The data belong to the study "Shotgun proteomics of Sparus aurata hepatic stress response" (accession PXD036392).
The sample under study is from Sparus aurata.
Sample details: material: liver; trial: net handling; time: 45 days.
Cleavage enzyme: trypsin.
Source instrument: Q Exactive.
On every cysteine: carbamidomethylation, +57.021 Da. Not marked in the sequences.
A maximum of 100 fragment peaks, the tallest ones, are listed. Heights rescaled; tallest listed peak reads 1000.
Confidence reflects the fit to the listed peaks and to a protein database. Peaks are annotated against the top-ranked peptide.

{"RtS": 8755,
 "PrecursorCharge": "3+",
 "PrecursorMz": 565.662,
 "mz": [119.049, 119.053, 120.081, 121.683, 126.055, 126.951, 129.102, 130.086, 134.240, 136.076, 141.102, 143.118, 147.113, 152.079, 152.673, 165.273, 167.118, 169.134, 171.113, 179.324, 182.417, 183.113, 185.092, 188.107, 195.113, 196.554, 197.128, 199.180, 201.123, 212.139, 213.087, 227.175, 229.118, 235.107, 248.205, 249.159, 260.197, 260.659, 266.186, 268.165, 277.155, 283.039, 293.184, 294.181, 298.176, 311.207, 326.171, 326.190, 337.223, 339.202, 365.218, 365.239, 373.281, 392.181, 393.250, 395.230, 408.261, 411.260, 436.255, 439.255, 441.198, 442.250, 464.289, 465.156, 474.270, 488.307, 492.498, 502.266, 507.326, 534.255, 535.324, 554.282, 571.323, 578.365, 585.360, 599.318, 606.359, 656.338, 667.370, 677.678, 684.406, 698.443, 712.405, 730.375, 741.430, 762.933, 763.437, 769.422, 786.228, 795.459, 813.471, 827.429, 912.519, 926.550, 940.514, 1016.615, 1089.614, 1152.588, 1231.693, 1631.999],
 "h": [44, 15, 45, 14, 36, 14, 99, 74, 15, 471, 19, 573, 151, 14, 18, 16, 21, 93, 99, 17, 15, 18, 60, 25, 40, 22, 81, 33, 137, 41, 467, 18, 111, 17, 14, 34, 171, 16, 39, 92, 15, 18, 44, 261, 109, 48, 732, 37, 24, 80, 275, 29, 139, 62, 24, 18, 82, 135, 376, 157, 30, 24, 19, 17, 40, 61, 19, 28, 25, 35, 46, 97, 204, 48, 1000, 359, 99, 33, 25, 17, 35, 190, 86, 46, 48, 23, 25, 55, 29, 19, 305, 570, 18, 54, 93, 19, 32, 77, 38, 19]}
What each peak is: y1-H2O at 129.102, y1-NH3 at 130.086, immonium Y at 136.076, a2 at 143.118, y1 at 147.113, int(PP-CO) at 167.118, int(PV-CO) at 169.134, b2 at 171.113, int(PD-CO) at 185.092, int(PP) at 195.113, int(PV) at 197.128, int(II-CO) at 199.180, int(LD-CO) at 201.123, int(PD) at 213.087, int(II) at 227.175, int(LD) at 229.118, int(AY) at 235.107, int(YL-CO) at 249.159, y2 at 260.197, b3 at 268.165, int(YL) at 277.155, y5²⁺ at 293.184, int(PPV) at 294.181, int(DIP) at 326.171, a4 at 337.223, int(PVAA) at 339.202, b4 at 365.218, y3 at 373.281, int(YLD) at 392.181, int(PPVAA) at 436.255, int(LDIP) at 439.255, int(DIPD) at 441.198, b5 at 464.289, y4 at 488.307, int(PVAAY) at 502.266, a6 at 507.326, b6 at 535.324, a7 at 578.365, y5 at 585.360, int(PPVAAY) at 599.318, b7 at 606.359, y6 at 698.443, a8 at 741.430, y14²⁺ at 762.933, y14²⁺+i at 763.437, b8 at 769.422, y7-H2O at 795.459, y7 at 813.471, y8 at 926.550, y9 at 1089.614, y11 at 1231.693
Candidate sequences: {"GLPPVAAYLDIPDIIK": "almost certain, 99%"}
Modifications: none | Elemental formula: C81H131N17O22 | Matched intensity: 75% | Bonds covered: 14 of 15 | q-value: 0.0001 | Source protein: Pyruvate carboxylase (PC, A0A671YZ76) | Residues: 96-111 | Protein's organism: Sparus aurata | Residues whose order the peaks leave open: G1-L2